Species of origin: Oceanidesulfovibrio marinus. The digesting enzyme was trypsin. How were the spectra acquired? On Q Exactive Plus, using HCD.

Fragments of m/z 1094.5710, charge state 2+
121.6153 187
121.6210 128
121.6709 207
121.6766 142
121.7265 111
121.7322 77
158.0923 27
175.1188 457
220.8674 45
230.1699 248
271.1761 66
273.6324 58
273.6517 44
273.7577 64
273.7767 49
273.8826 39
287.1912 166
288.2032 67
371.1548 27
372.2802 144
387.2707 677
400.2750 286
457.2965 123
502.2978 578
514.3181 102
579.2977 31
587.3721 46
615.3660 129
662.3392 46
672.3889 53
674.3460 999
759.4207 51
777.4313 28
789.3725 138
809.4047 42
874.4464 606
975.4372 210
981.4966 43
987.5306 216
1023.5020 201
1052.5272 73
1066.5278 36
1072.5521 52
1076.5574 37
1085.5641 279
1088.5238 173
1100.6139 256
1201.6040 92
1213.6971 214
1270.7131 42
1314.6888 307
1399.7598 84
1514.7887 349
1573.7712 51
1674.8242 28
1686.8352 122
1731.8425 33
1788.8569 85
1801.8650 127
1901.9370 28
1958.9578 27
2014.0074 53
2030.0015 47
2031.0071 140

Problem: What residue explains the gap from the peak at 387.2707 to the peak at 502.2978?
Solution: The difference is 115.0271, which corresponds to aspartate (D), residue mass 115.0269.

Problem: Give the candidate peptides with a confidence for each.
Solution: [TMT6plex]-GLGGTGSDIILGEDGDDVLR (99%)

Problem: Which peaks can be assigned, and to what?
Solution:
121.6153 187 ?
121.6210 128 ?
121.6709 207 ?
121.6766 142 ?
121.7265 111 ?
121.7322 77 ?
158.0923 27 y1-NH3
175.1188 457 y1
220.8674 45 ?
230.1699 248 tag ion
271.1761 66 y2-NH3
273.6324 58 ?
273.6517 44 ?
273.7577 64 ?
273.7767 49 ?
273.8826 39 ?
287.1912 166 b1
288.2032 67 y2
371.1548 27 ?
372.2802 144 a2
387.2707 677 y3
400.2750 286 b2
457.2965 123 b3
502.2978 578 y4
514.3181 102 b4
579.2977 31 ?
587.3721 46 a5
615.3660 129 b5
662.3392 46 ?
672.3889 53 b6
674.3460 999 y6
759.4207 51 b7
777.4313 28 ?
789.3725 138 y7
809.4047 42 ?
874.4464 606 b8
975.4372 210 y9
981.4966 43 ?
987.5306 216 b9
1023.5020 201 ?
1052.5272 73 ?
1066.5278 36 ?
1072.5521 52 ?
1076.5574 37 ?
1085.5641 279 precursor-H2O(2+)
1088.5238 173 y10
1100.6139 256 b10
1201.6040 92 y11
1213.6971 214 b11
1270.7131 42 b12
1314.6888 307 y12
1399.7598 84 b13
1514.7887 349 b14
1573.7712 51 y15
1674.8242 28 y16
1686.8352 122 b16
1731.8425 33 y17
1788.8569 85 y18
1801.8650 127 b17
1901.9370 28 y19
1958.9578 27 ?
2014.0074 53 b19
2030.0015 47 ?
2031.0071 140 ?

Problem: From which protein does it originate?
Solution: Dystroglycan-type cadherin-like domain-containing protein (E8L03_03300, A0ABX6NBN9), residues 821 to 840; number of other genes with the same peptide: 1.